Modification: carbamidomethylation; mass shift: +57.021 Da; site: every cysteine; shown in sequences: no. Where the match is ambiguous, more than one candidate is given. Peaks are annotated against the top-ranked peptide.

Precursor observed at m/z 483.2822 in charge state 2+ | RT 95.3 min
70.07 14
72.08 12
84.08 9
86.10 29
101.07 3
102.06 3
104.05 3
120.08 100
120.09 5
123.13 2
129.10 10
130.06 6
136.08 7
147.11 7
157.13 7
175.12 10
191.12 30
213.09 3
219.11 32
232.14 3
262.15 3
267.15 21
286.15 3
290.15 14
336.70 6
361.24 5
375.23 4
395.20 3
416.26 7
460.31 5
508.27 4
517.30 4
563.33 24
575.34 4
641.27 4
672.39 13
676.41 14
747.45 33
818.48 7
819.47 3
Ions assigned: 86.10 (immonium L/I); 101.07 (immonium Q); 120.08 (immonium F); 175.12 (y1+); 191.12 (a2+); 219.11 (b2+); 262.15 (a3+); 286.15 (y2-NH3+); 290.15 (b3+); 416.26 (y3+); 563.33 (y4+); 676.41 (y5+); 747.45 (y6+); 818.48 (y7+)
Candidates:
  FAALFLQR	0.99
Modified residues: none | Mass error: +0.4 ppm | Bonds covered: 6 of 7 | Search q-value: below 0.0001 | Species: Bacillus atrophaeus | Order not fixed by the main ion series: L6-Q7

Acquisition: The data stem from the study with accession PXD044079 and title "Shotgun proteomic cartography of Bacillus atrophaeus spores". In terms of species, the sample is from Bacillus atrophaeus ATCC 9372. Experimental condition: strain: ATCC 9372; material: spores; extract: SDS-PAGE single band, trypsin digest. enzyme=trypsin. The mass spectrometer was Q Exactive HF.